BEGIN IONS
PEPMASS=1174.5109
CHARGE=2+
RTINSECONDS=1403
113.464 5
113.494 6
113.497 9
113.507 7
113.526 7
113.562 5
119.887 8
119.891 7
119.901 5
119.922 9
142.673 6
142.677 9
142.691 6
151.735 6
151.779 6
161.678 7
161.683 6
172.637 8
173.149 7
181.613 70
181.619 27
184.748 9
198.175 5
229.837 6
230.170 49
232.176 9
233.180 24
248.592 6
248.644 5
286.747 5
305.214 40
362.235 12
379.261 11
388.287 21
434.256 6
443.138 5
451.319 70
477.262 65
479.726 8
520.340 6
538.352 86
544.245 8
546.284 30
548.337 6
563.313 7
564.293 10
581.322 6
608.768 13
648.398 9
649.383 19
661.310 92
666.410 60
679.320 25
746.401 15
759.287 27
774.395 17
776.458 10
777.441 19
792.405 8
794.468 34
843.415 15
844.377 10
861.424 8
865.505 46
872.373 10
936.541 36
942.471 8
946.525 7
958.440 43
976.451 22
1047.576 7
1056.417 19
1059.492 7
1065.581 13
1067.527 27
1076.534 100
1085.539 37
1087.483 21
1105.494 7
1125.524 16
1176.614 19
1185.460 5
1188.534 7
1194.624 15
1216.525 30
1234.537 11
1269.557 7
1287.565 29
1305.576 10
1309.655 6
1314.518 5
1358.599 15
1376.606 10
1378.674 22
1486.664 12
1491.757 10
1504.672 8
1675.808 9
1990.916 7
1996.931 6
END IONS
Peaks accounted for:
305.214  whole tag
362.235  b1
451.319  y1
477.262  b2
520.340  y2-H2O
538.352  y2
546.284  b3-H3PO4
648.398  y3-H2O
649.383  y3-NH3
661.310  b4-H3PO4
666.410  y3
759.287  b4
774.395  b5-H3PO4
776.458  y4-H2O
777.441  y4-NH3
794.468  y4
844.377  y12-NH3 2+
865.505  y5
872.373  b5
936.541  y6
1047.576  y7-H2O
1056.417  b7-H3PO4
1065.581  y7
1125.524  prec-H3PO4 2+
1176.614  y8-H2O
1185.460  b8-H3PO4
1194.624  y8
1309.655  y9
1378.674  y10-H3PO4
1491.757  y11-H3PO4
Putative peptide: [TMTpro]-GDS[Phospho]DIS[Phospho]DEEAAQQSK[TMTpro], probability 0.99
Modified residues: a TMTpro tag on the N-terminus, phosphorylation on S3, phosphorylation on S6 and a TMTpro tag on K15
Theoretical neutral mass: 2347.0115 Da
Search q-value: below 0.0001

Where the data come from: The sample under study is from Homo sapiens. The sample: strain: RPE1; material: cells; tmt mix: wild type and Cdh1 mutant, barasertib and untreated. The protease here was trypsin. Which instrument and fragmentation? Orbitrap Eclipse and HCD.